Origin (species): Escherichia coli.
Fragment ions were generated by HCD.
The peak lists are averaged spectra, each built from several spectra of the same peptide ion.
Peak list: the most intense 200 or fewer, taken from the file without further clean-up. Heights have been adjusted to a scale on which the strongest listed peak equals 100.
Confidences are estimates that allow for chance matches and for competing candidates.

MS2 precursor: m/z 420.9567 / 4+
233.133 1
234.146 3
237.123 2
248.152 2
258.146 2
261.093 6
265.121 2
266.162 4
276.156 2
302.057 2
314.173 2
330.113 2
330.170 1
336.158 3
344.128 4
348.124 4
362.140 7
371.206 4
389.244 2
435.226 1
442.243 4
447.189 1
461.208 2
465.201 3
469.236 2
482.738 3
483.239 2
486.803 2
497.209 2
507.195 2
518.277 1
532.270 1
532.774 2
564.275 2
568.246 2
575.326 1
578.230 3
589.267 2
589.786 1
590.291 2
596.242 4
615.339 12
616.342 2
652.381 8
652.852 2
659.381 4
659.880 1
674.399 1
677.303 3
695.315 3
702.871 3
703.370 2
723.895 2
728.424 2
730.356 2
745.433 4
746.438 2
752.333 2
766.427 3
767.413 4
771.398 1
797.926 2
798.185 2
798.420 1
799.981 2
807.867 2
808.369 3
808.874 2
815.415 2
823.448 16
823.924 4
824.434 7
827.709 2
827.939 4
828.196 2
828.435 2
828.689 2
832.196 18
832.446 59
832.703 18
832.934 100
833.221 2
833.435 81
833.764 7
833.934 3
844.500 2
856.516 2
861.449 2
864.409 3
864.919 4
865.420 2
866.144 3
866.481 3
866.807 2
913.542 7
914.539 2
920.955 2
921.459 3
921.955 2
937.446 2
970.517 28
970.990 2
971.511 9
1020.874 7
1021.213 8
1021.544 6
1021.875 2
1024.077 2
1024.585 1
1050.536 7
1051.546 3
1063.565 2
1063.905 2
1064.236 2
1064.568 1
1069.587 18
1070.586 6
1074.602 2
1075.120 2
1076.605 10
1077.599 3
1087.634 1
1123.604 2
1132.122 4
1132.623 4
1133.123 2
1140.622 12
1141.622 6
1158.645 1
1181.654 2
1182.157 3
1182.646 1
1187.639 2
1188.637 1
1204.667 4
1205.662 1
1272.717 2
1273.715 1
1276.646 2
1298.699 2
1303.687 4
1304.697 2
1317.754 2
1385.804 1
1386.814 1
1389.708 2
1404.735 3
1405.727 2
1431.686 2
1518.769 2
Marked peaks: 234.146 y2 +SK, 371.206 y3 +H, 442.243 y4 +A, 652.381 y6 +PI, 766.427 y7 +N, 823.448 y8 +G, 970.517 y9 +F, 1069.587 y10 +V, 1140.622 y11 +A, 1303.687 y12 +Y, 1404.735 y13 +T, 702.871 y13++, 1123.604 y11-NH3, 336.158 internal-TYA, 435.226 internal-TYAV, 465.201 internal-ETYA, 703.370 y13++ isotope, 971.511 y9 isotope, 1070.586 y10 isotope, 1141.622 y11 isotope, 1304.697 y12 isotope, 1405.727 y13 isotope
Assignment: M[+15.9949]ETYAVFGNPIAHSK
Confidence: confident
Mods: oxidation on M1
Molecular formula: C75H113N19O23S
Cleavages seen: 11 of 14
Organism: Escherichia coli